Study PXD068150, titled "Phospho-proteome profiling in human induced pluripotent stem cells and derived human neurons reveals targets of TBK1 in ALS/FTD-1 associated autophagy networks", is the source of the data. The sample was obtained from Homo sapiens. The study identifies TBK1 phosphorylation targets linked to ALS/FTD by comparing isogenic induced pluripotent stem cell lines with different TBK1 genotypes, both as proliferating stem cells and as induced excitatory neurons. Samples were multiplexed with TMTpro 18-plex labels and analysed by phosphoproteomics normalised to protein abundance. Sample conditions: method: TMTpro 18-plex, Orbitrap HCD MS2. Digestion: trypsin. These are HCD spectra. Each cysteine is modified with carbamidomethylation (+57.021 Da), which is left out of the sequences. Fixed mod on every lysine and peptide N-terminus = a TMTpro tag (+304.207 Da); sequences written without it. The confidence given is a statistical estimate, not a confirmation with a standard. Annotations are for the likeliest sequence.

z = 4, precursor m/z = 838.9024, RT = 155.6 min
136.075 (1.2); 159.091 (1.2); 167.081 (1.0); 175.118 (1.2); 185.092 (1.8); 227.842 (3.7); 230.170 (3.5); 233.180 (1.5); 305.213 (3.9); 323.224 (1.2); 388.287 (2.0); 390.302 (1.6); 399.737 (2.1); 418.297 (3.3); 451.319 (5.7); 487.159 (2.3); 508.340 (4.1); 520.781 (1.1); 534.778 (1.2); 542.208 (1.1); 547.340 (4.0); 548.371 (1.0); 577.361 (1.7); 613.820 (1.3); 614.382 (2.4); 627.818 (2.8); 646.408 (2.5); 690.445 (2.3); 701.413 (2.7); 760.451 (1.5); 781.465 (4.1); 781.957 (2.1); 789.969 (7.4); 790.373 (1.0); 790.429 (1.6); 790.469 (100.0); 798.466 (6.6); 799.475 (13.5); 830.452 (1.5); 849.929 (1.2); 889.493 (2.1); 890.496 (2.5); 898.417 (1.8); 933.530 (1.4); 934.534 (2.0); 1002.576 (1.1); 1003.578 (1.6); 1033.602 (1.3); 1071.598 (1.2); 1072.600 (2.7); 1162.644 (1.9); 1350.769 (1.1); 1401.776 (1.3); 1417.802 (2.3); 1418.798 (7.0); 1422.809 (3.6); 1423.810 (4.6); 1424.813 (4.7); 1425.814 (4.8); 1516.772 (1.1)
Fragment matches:
mz,ion
136.075,imm Y
159.091,imm W
305.213,whole tag
399.737,y4^2+
451.319,y1
534.778,b7^2+
614.382,y2
627.818,b8^2+
701.413,y3
798.466,y4
898.417,b13^2+
1071.598,y7
What it could be:
1. GRS(ph)LGNVWPGEEEPCNDATTPSYK (probable)
Molecular formula: C129[13C]14H221N34[15N]4O50PS
Precursor error: +2.3 ppm
Matched intensity: 13%
Residues the ladder does not order: G1-V7, P9-E13, P14-D17, A18-T20